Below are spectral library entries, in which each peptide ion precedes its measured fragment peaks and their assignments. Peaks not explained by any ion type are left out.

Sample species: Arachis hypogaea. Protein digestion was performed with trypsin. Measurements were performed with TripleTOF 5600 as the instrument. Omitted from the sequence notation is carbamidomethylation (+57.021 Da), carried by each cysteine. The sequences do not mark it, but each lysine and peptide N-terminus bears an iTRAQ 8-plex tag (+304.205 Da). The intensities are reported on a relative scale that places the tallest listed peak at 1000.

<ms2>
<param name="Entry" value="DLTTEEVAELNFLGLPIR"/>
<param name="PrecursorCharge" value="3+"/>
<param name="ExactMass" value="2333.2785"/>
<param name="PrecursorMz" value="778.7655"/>
<mzs>175.120 268.168 305.214 368.226 385.259 420.235 498.344 555.360 717.400 735.429 815.511 846.463 929.566 993.505 1042.660 1064.579 1092.578 1163.589 1171.661 1242.733</mzs>
<intensities>623 329 405 676 688 1000 273 799 285 299 424 250 422 977 559 231 296 248 248 322</intensities>
<ion>"y1" "internal-GLP" "whole tag" "y3-NH3" "y3" "b1" "y4" "y5" "b4-H2O" "b4" "y7" "b5-H2O" "y8" "b6" "y9" "a7" "b7" "b8" "y10" "y11"</ion>
</ms2>
Estimated confidence: 99%